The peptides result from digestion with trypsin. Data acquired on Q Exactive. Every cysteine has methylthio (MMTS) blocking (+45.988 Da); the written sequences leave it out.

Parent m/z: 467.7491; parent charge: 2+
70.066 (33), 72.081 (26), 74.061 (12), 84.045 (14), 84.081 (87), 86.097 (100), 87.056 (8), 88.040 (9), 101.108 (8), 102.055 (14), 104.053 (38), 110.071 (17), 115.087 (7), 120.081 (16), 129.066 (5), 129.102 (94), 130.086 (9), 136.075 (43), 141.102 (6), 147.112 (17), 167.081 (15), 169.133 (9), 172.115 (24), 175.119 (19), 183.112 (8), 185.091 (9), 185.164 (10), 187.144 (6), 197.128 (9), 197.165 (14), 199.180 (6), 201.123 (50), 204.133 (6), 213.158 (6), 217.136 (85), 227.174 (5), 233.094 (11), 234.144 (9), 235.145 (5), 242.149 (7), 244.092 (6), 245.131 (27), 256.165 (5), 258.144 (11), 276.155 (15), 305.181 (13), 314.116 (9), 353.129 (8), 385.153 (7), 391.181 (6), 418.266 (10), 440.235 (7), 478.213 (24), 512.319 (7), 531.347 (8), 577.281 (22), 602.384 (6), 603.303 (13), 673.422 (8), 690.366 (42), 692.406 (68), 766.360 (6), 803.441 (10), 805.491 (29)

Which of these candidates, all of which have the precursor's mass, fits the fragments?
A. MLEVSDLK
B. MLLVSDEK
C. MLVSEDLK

Option B: MLLVSDEK. Count the b and y ions that match: 4 for A, 8 for B and 4 for C.

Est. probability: 0.99
Matched peaks:
m/z 86.097: Imm-L/I
m/z 129.102: y1-H2O
m/z 84.081: Imm-K-NH3
m/z 217.136: a2
m/z 690.366: y6
m/z 104.053: Imm-M
m/z 245.131: b2
m/z 72.081: Imm-V
m/z 478.213: y4
m/z 577.281: y5
m/z 147.112: y1
m/z 276.155: y2
m/z 84.045: Imm-E-H2O
m/z 102.055: Imm-E
m/z 258.144: y2-H2O
m/z 803.441: y7
m/z 130.086: y1-NH3
m/z 88.040: Imm-D
m/z 101.108: Imm-K
m/z 391.181: y3
Probable co-eluting peptide: EMAALIASK (2+, m/z 467.26): y2 234.144, y3 305.181, y4 418.266, y5 531.347, y6 602.384, y7 673.422